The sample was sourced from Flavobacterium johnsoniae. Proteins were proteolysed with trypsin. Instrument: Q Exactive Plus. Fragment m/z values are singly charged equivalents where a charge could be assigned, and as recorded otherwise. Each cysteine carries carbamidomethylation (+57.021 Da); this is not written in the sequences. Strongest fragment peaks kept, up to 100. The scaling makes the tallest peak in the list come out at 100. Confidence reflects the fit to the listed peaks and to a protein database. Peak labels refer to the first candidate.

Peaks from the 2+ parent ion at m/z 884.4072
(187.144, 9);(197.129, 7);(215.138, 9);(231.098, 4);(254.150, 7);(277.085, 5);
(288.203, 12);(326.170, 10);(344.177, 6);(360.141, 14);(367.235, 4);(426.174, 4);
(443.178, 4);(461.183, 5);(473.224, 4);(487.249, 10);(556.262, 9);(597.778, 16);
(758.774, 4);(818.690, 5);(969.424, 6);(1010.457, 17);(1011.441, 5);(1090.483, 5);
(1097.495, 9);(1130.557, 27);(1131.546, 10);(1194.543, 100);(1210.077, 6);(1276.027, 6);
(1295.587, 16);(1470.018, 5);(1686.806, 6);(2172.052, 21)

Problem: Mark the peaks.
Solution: 288.203 = y(2) +LR; 1010.457 = y(8); 1097.495 = y(9) +S; 1194.543 = y(10) +P; 597.778 = y(10)^2; 1295.587 = y(11) +T; 215.138 = b(2) +LT; 344.177 = b(3) +E; 473.224 = b(4) +E; 197.129 = b(2)-H2O; 326.170 = b(3)-H2O; 556.262 = b(5)-H2O; 187.144 = a(2); 231.098 = int(TE); 360.141 = int(TEE)

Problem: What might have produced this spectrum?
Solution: LTEETPSPFM(+15.99)TDDLR [confident]